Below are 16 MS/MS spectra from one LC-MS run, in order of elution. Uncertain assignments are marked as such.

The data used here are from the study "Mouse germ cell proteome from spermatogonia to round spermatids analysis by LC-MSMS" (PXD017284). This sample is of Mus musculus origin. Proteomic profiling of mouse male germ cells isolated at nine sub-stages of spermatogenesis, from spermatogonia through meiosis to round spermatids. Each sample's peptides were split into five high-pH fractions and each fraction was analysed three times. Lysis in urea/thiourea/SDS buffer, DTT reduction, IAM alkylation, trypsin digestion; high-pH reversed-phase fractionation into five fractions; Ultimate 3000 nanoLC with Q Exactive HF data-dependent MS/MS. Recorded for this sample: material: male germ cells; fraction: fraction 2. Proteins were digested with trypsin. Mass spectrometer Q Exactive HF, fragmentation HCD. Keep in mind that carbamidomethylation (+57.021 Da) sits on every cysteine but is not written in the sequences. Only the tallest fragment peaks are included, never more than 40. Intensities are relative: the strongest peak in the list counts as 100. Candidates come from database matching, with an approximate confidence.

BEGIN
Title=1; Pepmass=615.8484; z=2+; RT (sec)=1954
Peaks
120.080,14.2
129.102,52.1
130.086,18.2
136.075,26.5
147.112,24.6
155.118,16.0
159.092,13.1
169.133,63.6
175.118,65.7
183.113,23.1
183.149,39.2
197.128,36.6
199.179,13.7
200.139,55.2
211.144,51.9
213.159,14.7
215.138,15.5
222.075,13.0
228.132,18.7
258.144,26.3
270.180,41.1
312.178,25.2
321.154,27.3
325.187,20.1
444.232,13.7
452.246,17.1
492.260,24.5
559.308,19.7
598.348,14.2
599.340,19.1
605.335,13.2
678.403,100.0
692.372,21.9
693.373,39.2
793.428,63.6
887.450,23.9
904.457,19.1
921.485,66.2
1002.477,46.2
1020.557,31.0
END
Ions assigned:
| m/z | ion |
|---|---|
| 678.403 | y6 |
| 921.485 | y8 |
| 175.118 | y1 |
| 793.428 | y7 |
| 211.144 | b2 |
| 183.149 | a2 |
| 1020.557 | y9 |
| 312.178 | y2 |
| 325.187 | PVQ internal |
| 559.308 | y10(2+) |
| 904.457 | y8-17 |
Peptide call: LPVQN(+0.98)GPIVHR, 0.99
Modified residues: deamidation on N5
Error: -4.7 ppm
Species: Mus musculus
Observed mass: 1229.682 Da
Order not shown by the fragments: G6-V9

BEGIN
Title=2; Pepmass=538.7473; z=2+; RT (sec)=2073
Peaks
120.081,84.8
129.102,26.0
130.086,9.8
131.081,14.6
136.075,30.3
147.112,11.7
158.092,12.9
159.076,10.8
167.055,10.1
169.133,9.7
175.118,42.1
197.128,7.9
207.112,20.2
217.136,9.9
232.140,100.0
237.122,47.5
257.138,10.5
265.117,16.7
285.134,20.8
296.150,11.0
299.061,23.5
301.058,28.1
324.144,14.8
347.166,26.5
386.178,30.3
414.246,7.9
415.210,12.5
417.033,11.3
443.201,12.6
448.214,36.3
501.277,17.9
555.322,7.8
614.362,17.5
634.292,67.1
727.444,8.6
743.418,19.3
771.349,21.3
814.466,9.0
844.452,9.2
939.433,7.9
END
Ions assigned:
| m/z | ion |
|---|---|
| 232.140 | y2 |
| 120.081 | imm(F) |
| 634.292 | y5 |
| 175.118 | y1 |
| 448.214 | y4 |
| 386.178 | y6(2+) |
| 347.166 | y3 |
| 771.349 | y6 |
| 285.134 | FH internal |
| 324.144 | HW internal |
| 131.081 | a2 |
| 158.092 | y1-17 |
| 443.201 | b4 |
| 415.210 | a4 |
| 296.150 | HW-28 internal |
| 159.076 | b2 |
| 257.138 | FH-28 internal |
Peptide call: SAFHWTN(+0.98)GR, 0.99
Modified residues: deamidation on N7
Error: -3.2 ppm
Species: Mus musculus
Observed mass: 1075.480 Da
Order not shown by the fragments: S1-A2

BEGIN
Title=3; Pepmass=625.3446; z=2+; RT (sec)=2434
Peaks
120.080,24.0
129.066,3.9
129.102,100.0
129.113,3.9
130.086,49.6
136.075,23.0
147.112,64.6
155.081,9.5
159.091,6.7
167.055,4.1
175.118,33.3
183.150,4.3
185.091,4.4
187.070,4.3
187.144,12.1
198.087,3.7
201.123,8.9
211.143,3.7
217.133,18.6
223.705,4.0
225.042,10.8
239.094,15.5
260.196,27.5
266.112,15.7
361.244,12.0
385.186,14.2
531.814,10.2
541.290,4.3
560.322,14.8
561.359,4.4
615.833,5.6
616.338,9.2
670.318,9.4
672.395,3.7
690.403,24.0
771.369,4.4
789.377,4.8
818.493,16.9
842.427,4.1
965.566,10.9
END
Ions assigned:
| m/z | ion |
|---|---|
| 129.102 | y1-18 |
| 147.112 | y1 |
| 130.086 | y1-17 |
| 260.196 | y2 |
| 120.080 | imm(F) |
| 690.403 | y6 |
| 818.493 | y7 |
| 266.112 | b3-18 |
| 560.322 | y10(2+) |
| 361.244 | y3 |
| 965.566 | y8 |
| 531.814 | y9(2+) |
| 155.081 | GP internal |
| 670.318 | b6-18 |
| 616.338 | precursor-18(2+) iso1 |
| 201.123 | TV internal |
| 615.833 | precursor-18(2+) |
| 789.377 | b7 |
| 771.369 | b7-18 |
| 561.359 | y5 |
| 187.070 | b2 |
| 672.395 | y6-18 |
Peptide call: EGPFKETVTLK selected as M+1, 0.99
Modified residues: none
Species: Mus musculus
Observed mass: 1248.675 Da (M+1 peak)
Order not shown by the fragments: none

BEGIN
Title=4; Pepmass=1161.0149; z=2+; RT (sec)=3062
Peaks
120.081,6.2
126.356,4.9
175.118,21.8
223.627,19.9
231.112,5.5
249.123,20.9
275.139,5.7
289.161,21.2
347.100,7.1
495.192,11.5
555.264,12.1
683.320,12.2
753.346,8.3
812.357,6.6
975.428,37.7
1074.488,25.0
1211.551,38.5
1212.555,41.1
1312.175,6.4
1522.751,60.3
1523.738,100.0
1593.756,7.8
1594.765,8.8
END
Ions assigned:
| m/z | ion |
|---|---|
| 1522.751 | y12 |
| 1212.555 | y9 iso1 |
| 1211.551 | y9 |
| 975.428 | y7 |
| 1074.488 | y8 |
| 175.118 | y1 |
| 289.161 | y2 |
| 249.123 | b2 |
| 683.320 | y5 |
| 555.264 | y4 |
| 495.192 | b4 |
| 1594.765 | y13 iso1 |
| 753.346 | y12-17(2+) |
| 1593.756 | y13 |
| 347.100 | DCA internal |
| 812.357 | y6 |
| 120.081 | imm(F) |
| 231.112 | b2-18 |
Peptide call: FTMDCAAPTIHVYEQHENR selected as M+2, 0.99
Modified residues: only the fixed ones
Observed mass: 2320.015 Da (M+2 peak)
Order not shown by the fragments: F1-T2, M3-D4, C5-A6, P8-I10, H16-E17

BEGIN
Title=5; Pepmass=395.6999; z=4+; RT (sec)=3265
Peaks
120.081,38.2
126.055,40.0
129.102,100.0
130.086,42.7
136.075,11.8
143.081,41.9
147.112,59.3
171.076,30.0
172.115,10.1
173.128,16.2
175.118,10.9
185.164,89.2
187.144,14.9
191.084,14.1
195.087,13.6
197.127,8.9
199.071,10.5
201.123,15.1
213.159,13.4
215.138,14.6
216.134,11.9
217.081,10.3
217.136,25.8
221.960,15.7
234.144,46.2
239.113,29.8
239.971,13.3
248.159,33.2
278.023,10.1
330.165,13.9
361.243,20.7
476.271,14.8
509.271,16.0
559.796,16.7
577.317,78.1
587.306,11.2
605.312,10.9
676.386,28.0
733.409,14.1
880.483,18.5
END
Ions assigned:
| m/z | ion |
|---|---|
| 129.102 | y1-18 |
| 147.112 | y1 |
| 234.144 | y2 |
| 130.086 | y1-17 |
| 120.081 | imm(F) |
| 880.483 | y7 |
| 559.796 | y9(2+) |
| 509.271 | y8(2+) |
| 476.271 | y4 |
| 733.409 | y6 |
| 330.165 | EIS internal |
| 216.134 | y2-18 |
| 587.306 | y5-18 |
| 605.312 | y5 |
| 199.071 | b2-18 |
| 217.081 | b2 |
Peptide call: ESMITHFKEEISK selected as M+1, 0.99
Modified residues: none
Species: Mus musculus
Observed mass: 1578.770 Da (M+1 peak)
Order not shown by the fragments: E1-S2, M3-I4, E10-I11

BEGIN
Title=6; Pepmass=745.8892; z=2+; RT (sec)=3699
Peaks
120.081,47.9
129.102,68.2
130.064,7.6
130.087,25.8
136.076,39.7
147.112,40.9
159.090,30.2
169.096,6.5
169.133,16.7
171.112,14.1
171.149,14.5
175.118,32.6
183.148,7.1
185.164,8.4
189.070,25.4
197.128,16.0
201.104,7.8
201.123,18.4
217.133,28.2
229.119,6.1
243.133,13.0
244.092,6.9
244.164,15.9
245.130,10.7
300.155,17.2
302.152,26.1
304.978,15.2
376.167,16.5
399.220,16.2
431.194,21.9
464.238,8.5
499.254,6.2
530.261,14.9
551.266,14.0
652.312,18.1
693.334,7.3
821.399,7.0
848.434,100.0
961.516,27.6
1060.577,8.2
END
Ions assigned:
| m/z | ion |
|---|---|
| 848.434 | y8 |
| 129.102 | y1-18 |
| 147.112 | y1 |
| 961.516 | y9 |
| 302.152 | b3 |
| 130.087 | y1-17 |
| 189.070 | b2 |
| 431.194 | b4 |
| 652.312 | y6 |
| 300.155 | GLE internal |
| 399.220 | GLEV internal |
| 530.261 | b5 |
| 551.266 | y5 |
| 464.238 | y4 |
| 1060.577 | y10 |
Peptide call: MGLEVIPVTSTTN(+0.98)K, 0.98
Modified residues: deamidation on N13
Error: -4.0 ppm
Species: Mus musculus
Observed mass: 1489.764 Da
Order not shown by the fragments: M1-G2, P7-V8, T11-N13

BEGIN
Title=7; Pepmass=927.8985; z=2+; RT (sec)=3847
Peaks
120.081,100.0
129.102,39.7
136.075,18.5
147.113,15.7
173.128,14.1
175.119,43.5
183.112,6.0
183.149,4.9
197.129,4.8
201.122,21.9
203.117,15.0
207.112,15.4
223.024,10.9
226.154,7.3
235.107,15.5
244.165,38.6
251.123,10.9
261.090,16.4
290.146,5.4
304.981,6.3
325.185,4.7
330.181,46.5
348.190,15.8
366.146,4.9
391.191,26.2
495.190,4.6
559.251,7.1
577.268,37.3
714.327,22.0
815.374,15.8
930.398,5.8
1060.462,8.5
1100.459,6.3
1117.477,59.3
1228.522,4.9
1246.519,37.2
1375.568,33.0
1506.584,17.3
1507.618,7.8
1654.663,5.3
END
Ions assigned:
| m/z | ion |
|---|---|
| 120.081 | imm(F) |
| 1117.477 | y9 |
| 330.181 | b3-18 |
| 175.119 | y1 |
| 577.268 | y4 |
| 1246.519 | y10 |
| 1375.568 | y11 |
| 391.191 | y3 |
| 714.327 | y5 |
| 201.122 | b2 |
| 1506.584 | y12 |
| 261.090 | ME internal |
| 348.190 | b3 |
| 815.374 | y6 |
| 235.107 | SF internal |
| 207.112 | SF-28 internal |
| 173.128 | a2 |
| 1060.462 | y8 |
| 559.251 | y9(2+) |
| 1100.459 | y9-17 |
| 183.112 | b2-18 |
| 290.146 | y2 |
| 1228.522 | y10-18 |
| 366.146 | SFM internal |
| 495.190 | SFME internal |
Peptide call: ISFMEEGMNTHWTDR selected as M+1, 0.99
Modified residues: none
Species: Mus musculus
Observed mass: 1853.782 Da (M+1 peak)
Order not shown by the fragments: I1-S2, M8-N9

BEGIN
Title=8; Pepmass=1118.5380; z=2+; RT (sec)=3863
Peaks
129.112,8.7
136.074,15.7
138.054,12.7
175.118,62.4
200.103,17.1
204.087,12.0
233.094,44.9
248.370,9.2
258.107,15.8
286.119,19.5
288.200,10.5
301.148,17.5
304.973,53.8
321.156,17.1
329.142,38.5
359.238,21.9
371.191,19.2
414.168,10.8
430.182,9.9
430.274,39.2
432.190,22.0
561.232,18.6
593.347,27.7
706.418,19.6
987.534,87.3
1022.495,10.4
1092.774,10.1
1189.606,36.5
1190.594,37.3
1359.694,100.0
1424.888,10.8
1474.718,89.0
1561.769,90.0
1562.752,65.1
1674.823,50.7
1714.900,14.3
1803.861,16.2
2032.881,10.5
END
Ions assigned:
| m/z | ion |
|---|---|
| 1359.694 | y13 |
| 1561.769 | y15 |
| 1474.718 | y14 |
| 987.534 | y9 |
| 175.118 | y1 |
| 1674.823 | y16 |
| 233.094 | b2 |
| 430.274 | y4 |
| 329.142 | AQE internal |
| 1189.606 | y11 |
| 593.347 | y5 |
| 432.190 | b4 |
| 359.238 | y3 |
| 706.418 | y6 |
| 286.119 | b3-18 |
| 371.191 | QEL internal |
| 561.232 | b5 |
| 301.148 | TAQ internal |
| 200.103 | AQ internal |
| 1803.861 | y17 |
| 258.107 | QE internal |
| 136.074 | imm(Y) |
| 288.200 | y2 |
| 129.112 | imm(R) |
Peptide call: MTAQELSN(+0.98)GISDSGHLYAALR selected as M+1, 0.90
Modified residues: deamidation on N8
Species: Mus musculus
Observed mass: 2235.061 Da (M+1 peak)
Order not shown by the fragments: M1-T2, A3-Q4, G9-I10, S11-D12, S13-H15

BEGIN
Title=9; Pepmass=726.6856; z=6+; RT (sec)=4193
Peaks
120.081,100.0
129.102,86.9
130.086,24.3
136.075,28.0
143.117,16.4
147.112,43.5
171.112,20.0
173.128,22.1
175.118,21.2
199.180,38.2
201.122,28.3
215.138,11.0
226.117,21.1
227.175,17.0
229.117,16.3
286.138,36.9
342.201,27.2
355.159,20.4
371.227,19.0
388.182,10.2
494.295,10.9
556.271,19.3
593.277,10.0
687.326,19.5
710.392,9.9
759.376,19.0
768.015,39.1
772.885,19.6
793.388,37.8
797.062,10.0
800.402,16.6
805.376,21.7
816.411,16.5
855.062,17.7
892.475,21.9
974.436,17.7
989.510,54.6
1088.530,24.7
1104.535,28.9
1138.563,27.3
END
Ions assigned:
| m/z | ion |
|---|---|
| 120.081 | imm(F) |
| 129.102 | y1-18 |
| 989.510 | y9 |
| 147.112 | y1 |
| 793.388 | y7 |
| 286.138 | GDL internal |
| 1104.535 | y10 |
| 130.086 | y1-17 |
| 355.159 | PQE internal |
| 772.885 | y15(2+) |
| 556.271 | PASGKD internal |
| 974.436 | b17-17(2+) |
| 388.182 | SGKD internal |
| 593.277 | y5 |
Peptide call: QQGAHEERPQFSGDLFHPQELFQTPASGKDPVTVDETTK selected as M+3, 0.60
Observed mass: 4354.070 Da (M+3 peak)

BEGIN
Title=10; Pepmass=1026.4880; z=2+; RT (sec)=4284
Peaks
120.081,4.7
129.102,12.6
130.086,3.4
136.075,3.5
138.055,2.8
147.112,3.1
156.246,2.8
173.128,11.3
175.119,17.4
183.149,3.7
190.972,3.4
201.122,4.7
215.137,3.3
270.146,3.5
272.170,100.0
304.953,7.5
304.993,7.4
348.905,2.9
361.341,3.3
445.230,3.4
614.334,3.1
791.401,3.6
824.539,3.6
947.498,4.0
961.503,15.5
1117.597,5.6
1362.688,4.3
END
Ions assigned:
| m/z | ion |
|---|---|
| 272.170 | y2 |
| 175.119 | y1 |
| 961.503 | y8 |
| 173.128 | a2 |
| 1117.597 | y10 |
| 201.122 | b2 |
| 1362.688 | y12 |
| 791.401 | y6 |
| 270.146 | b3-18 |
| 136.075 | imm(Y) |
Peptide call: SLSTN(+0.98)GENMGVAVQYLDPR, 0.75 or SLSTNGENMGVAVQYLDPR selected as M+1, 0.15
The 1 Da shift has two readings: isotope or deamidation.
Species: Mus musculus
Observed mass: 2050.961 Da

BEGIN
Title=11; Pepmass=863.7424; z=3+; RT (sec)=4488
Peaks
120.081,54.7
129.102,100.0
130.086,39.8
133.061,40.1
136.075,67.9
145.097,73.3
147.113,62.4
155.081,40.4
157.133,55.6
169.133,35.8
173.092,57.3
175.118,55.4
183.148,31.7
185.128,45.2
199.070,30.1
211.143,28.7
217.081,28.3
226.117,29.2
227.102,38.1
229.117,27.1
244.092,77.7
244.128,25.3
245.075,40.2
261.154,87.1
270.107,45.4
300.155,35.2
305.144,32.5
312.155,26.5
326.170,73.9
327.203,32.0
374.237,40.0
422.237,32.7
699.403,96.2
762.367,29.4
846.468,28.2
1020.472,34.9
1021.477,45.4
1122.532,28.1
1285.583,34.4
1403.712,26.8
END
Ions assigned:
| m/z | ion |
|---|---|
| 129.102 | y1-18 |
| 699.403 | y6 |
| 261.154 | y2 |
| 326.170 | PEV internal |
| 145.097 | a2 |
| 147.113 | y1 |
| 173.092 | b2 |
| 120.081 | imm(F) |
| 270.107 | b3-18 |
| 155.081 | b2-18 |
| 374.237 | y3 |
| 130.086 | y1-17 |
| 327.203 | VIN internal |
| 846.468 | y7 |
| 1403.712 | y12 |
| 244.128 | y2-17 |
Peptide call: ATDQSDSETLHSFVSHFPEVINK selected as M+1, 0.90
Modified residues: none
Species: Mus musculus
Observed mass: 2588.205 Da (M+1 peak)
Order not shown by the fragments: A1-T2, D3-H11, S12-H16, P18-V20

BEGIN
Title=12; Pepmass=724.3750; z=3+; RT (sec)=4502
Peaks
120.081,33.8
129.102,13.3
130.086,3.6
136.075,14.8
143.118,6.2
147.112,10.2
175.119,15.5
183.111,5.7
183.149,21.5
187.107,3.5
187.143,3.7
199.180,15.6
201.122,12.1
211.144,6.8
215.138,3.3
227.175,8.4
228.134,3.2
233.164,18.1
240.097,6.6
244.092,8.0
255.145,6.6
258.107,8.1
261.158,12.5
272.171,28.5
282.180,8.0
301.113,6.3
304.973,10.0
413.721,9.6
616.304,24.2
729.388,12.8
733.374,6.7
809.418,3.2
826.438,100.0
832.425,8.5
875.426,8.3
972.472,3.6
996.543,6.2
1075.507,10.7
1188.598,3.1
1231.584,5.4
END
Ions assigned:
| m/z | ion |
|---|---|
| 826.438 | y7 |
| 120.081 | imm(F) |
| 272.171 | y2 |
| 616.304 | y5 |
| 183.149 | LP-28 internal |
| 175.119 | y1 |
| 729.388 | y6 |
| 201.122 | b2 |
| 413.721 | y7(2+) |
| 832.425 | b7 |
| 258.107 | QE internal |
| 282.180 | b3-18 |
| 244.092 | DQ internal |
| 211.144 | LP internal |
| 240.097 | QE-18 internal |
| 255.145 | y2-17 |
| 301.113 | DQG internal |
| 996.543 | y9 |
| 183.111 | b2-18 |
| 1231.584 | b11 |
| 187.107 | SV internal |
| 809.418 | y7-17 |
Peptide call: LSVFQQEVDQGLPLSQEPR selected as M+1, 0.99
Modified residues: none
Species: Mus musculus
Observed mass: 2170.103 Da (M+1 peak)
Order not shown by the fragments: L1-S2, V3-E7, V8-Q10, S15-E17

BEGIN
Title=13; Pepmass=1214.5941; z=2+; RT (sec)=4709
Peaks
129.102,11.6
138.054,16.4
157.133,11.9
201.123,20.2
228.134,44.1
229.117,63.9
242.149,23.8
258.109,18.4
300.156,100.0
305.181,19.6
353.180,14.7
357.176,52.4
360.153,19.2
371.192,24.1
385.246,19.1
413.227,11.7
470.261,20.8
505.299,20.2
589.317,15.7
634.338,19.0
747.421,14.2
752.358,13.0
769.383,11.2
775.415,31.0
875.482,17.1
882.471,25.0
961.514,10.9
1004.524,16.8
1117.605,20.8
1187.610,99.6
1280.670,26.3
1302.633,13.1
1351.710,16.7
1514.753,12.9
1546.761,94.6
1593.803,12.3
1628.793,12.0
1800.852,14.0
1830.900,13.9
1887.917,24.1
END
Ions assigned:
| m/z | ion |
|---|---|
| 300.156 | b3 |
| 229.117 | b2 |
| 1280.670 | y11 |
| 371.192 | LEQ internal |
| 1117.605 | y10 |
| 201.123 | a2 |
| 505.299 | y5 |
| 305.181 | y3 |
| 634.338 | y6 |
| 875.482 | y8 |
| 1004.524 | y9 |
| 1351.710 | y12 |
| 353.180 | LEQ-18 internal |
| 747.421 | y7 |
| 1800.852 | y16 |
| 1514.753 | y13 |
| 1628.793 | y14 |
| 129.102 | y1-18 |
Peptide call: VEAIQSGN(+0.98)NYAYLEQLESLSAK, 0.80 or VEAIQSGNN(+0.98)YAYLEQLESLSAK, 0.15
These differ only in where the modification sits.
Species: Mus musculus
Observed mass: 2427.174 Da

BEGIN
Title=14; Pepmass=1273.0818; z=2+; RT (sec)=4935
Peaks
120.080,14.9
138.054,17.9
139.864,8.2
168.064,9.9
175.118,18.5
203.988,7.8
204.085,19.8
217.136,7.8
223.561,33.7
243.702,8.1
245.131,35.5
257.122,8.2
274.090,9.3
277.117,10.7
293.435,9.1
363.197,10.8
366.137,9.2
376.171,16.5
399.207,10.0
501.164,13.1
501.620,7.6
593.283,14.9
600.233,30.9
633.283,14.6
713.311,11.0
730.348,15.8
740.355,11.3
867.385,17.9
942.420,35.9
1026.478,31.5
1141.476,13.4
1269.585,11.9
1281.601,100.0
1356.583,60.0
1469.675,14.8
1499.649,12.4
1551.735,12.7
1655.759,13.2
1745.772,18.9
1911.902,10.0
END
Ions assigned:
| m/z | ion |
|---|---|
| 1356.583 | y12 |
| 1026.478 | y9 |
| 175.118 | y1 |
| 120.080 | imm(F) |
| 593.283 | y5 |
| 1469.675 | y13 |
| 633.283 | b5 |
| 1655.759 | y14 |
| 1269.585 | y11 |
| 740.355 | y6 |
| 363.197 | y3 |
| 277.117 | b2 |
| 1911.902 | y16 |
Peptide call: FEDQLQQWLSQDSQAFTESTR selected as M+1, 0.99
Modified residues: none
Species: Mus musculus
Observed mass: 2544.149 Da (M+1 peak)
Order not shown by the fragments: F1-E2, D3-L5, Q11-D12, S13-A15, T17-E18, S19-T20

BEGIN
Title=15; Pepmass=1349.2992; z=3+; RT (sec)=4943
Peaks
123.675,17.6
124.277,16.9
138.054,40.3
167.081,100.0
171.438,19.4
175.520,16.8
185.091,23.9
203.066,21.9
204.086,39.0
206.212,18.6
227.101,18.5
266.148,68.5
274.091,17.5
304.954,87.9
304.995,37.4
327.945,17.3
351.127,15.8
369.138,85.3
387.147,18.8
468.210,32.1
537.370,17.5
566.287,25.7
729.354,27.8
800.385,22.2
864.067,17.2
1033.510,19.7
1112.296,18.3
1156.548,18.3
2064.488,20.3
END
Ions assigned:
| m/z | ion |
|---|---|
| 369.138 | b4-18 |
| 729.354 | y6 |
| 566.287 | y5 |
| 800.385 | y7 |
| 203.066 | b2 |
| 387.147 | b4 |
| 1156.548 | y10 |
Peptide call: DSPSVPEPEGSQSNDELVKQEMLVQYLQDAYGFSQK selected as M+3, 0.60
Observed mass: 4044.876 Da (M+3 peak)

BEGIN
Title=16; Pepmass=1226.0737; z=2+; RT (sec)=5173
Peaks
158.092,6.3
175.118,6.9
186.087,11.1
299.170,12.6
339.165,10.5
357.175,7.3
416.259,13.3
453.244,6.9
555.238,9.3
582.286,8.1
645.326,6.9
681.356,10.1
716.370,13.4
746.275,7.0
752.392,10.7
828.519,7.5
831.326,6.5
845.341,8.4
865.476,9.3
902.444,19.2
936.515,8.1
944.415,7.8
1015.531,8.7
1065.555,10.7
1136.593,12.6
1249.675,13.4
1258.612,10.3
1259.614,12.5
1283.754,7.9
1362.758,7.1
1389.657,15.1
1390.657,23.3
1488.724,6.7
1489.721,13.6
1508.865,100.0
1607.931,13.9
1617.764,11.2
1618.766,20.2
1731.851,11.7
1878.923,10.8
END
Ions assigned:
| m/z | ion |
|---|---|
| 1390.657 | y11 |
| 1618.766 | y13 |
| 902.444 | y7 |
| 1489.721 | y12 |
| 716.370 | y6 |
| 416.259 | y3 |
| 1259.614 | y10 |
| 1731.851 | y14 |
| 1878.923 | y15 |
| 339.165 | b3-18 |
| 555.238 | b5-18 |
| 1015.531 | y8 |
| 357.175 | b3 |
| 645.326 | y5 |
| 175.118 | y1 |
| 158.092 | y1-17 |
Peptide call: EVQSEFIEVMN(+0.98)EIWANDQIR, 0.90
Modified residues: deamidation on N11
Error: -3.9 ppm
Species: Mus musculus
Observed mass: 2450.133 Da
Order not shown by the fragments: E1-Q3, S4-E5, N11-E12, N16-D17, Q18-I19